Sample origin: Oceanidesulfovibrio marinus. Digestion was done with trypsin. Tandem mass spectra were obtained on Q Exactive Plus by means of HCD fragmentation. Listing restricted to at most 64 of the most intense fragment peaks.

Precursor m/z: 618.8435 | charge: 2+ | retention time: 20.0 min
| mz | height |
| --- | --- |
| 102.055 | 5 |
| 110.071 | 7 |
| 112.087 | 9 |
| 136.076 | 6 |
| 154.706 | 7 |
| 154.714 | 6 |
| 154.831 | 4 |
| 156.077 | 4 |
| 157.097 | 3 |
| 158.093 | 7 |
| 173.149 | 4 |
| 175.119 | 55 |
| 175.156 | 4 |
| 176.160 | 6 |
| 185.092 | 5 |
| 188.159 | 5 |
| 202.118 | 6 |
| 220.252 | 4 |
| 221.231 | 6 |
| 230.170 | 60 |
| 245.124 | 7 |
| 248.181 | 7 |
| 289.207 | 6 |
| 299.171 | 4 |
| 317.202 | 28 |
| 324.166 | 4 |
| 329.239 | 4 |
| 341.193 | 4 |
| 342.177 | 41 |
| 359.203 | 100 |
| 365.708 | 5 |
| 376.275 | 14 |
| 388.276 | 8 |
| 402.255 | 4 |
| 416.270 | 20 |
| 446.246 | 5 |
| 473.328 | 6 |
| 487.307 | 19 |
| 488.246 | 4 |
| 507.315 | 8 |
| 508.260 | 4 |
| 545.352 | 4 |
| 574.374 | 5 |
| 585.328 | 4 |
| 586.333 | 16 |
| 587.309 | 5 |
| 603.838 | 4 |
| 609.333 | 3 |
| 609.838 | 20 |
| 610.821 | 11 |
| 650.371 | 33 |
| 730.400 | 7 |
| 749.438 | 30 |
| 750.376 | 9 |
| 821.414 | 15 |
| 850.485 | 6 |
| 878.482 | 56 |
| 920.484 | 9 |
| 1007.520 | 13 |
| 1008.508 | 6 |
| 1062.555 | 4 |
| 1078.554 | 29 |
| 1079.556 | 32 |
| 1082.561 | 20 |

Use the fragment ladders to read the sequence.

A neutral mass of 1235.672 Da follows from the precursor at m/z 618.8435 with charge 2+.

y ladder (C-terminus first), start = water + proton (19.018):
y1 175.119: +156.101 = R
y3 359.203: +184.084 = possibly P + S
y4 488.246: +129.043 = E
y5 587.309: +99.063 = V
y6 750.376: +163.067 = Y
y7 821.414: +71.038 = A
y8 920.484: +99.070 = V
Mass difference, last y ion to MH+: 316.20 = S with the terminal +229.16

Reading from the N-terminal end, the b series starts at a proton (1.007):
b1 317.202: +316.195 = S with the terminal +229.16
b2 416.270: +99.068 = V
b3 487.307: +71.037 = A
b4 650.371: +163.064 = Y
b5 749.438: +99.067 = V
b6 878.482: +129.044 = E
What remains between the final b ion and the whole peptide (MH+, less water)? 340.19 = a gap that this step does not resolve

Together the steps give [TMT6plex]-SVAYVE<gap 184.084>R, with each open stretch written as its mass.

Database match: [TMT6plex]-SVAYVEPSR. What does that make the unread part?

Gap 184.084 -> PS (184.085)
Its calculated mass is 1235.671 Da, and the precursor gives 1235.672.

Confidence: 0.99
Fragment annotation: y3+ 359.203, cleaved tag 230.170, b6+ 878.482, y1+ 175.119, y3-NH3+ 342.177, b4+ 650.371, b5+ 749.438, b1+ 317.202, p-H2O++ 609.838, b2+ 416.270, b3+ 487.307, y7+ 821.414, y8+ 920.484, imm(R-NH3) 112.087, y6+ 750.376, a2+ 388.276, y2-NH3+ 245.124, y1-NH3+ 158.093, imm(Y) 136.076, a1+ 289.207, a6+ 850.485, y5+ 587.309, int. PS 185.092, imm(E) 102.055, y3-H2O+ 341.193, y4+ 488.246, int. PS-CO 157.097